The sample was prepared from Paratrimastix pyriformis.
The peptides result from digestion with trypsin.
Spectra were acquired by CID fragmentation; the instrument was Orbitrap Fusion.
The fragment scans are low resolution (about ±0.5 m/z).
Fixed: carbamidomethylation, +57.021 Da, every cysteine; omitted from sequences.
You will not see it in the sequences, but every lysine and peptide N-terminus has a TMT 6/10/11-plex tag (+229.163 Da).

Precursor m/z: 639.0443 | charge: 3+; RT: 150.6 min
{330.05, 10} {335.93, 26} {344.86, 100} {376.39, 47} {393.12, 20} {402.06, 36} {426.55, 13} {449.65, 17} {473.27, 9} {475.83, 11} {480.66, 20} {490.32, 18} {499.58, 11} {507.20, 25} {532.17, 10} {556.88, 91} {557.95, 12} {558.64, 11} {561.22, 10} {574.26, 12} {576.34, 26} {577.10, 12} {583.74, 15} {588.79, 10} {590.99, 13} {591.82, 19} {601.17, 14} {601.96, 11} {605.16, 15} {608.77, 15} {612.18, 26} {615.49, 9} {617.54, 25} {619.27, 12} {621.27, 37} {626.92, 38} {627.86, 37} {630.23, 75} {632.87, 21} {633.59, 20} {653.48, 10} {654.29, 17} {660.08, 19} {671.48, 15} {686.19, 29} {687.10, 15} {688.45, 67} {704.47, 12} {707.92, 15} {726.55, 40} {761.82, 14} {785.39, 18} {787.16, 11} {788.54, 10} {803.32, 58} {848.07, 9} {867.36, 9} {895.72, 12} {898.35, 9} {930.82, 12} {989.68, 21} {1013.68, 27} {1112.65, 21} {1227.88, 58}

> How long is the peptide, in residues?
The peptide has 13 residues.

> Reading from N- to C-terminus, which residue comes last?
Lysine [K].

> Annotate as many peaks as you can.
m/z 344.86: y4++
m/z 376.39: y1
m/z 490.32: y2
m/z 556.88: b8++
m/z 688.45: y4
m/z 785.39: b5 or y5-H2O
m/z 787.16: y12++
m/z 803.32: y5
m/z 1013.68: b7
m/z 1112.65: b8
m/z 1227.88: b9

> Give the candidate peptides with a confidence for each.
LLTDILDVDPTNK
Confidence: 99%
Runners-up: none found